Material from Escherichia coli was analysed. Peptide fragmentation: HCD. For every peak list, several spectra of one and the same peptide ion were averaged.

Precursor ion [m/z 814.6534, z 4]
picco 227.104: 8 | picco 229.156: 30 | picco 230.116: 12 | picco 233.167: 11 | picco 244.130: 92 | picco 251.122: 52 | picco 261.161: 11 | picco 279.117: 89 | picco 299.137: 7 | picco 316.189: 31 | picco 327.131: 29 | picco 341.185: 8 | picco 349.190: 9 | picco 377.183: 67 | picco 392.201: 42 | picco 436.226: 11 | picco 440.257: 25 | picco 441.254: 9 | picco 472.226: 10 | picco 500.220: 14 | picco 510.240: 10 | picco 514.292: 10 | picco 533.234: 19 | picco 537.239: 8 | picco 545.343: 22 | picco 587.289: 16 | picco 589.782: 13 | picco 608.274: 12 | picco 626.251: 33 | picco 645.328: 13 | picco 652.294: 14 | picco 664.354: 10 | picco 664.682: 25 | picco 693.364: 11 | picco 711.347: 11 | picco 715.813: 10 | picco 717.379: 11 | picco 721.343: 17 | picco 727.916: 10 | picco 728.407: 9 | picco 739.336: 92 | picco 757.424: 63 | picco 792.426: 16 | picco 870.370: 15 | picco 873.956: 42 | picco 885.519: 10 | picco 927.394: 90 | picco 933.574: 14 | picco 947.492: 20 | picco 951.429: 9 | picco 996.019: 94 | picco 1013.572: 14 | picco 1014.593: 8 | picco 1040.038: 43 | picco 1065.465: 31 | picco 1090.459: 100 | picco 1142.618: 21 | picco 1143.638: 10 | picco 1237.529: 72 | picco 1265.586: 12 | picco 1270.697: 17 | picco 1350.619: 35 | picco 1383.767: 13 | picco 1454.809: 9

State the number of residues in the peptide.
Peptide length = 30 residues.

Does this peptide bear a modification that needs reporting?
No, nothing to report.

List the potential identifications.
STHGAGDIPDNLSPFYEALQEQKPDLSAVR
Confidence: 0.99

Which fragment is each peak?
- y5, 545.343
- y7, 757.424
- y8, 885.519
- y9, 1013.572
- y10, 1142.618
- y11, 1270.697
- y12, 1383.767
- y13, 1454.809
- y13++, 727.916
- y14++, 792.426
- y15++, 873.956
- y16++, 947.492
- y17++, 996.019
- y17+++, 664.354
- y18+++, 693.364
- b7, 626.251
- b8, 739.336
- b10, 951.429
- b11, 1065.465
- b11++, 533.234
- b12++, 589.782
- b13, 1265.586
- b8-H2O, 721.343
- a8, 711.347
- internal PDN, 327.131
- internal KPD, 341.185
- internal PFYE, 537.239
- internal PFYEA, 608.274
- y13++ iso1, 728.407
- y10 iso1, 1143.638

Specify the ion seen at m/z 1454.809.
The signal at m/z 1454.809 corresponds to y13, namely the last 13 residues (ALQEQKPDLSAVR), charge 1+.

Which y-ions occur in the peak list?
y5, y7, y8, y9, y10, y11, y12, y13, y14, y15, y16, y17 and y18.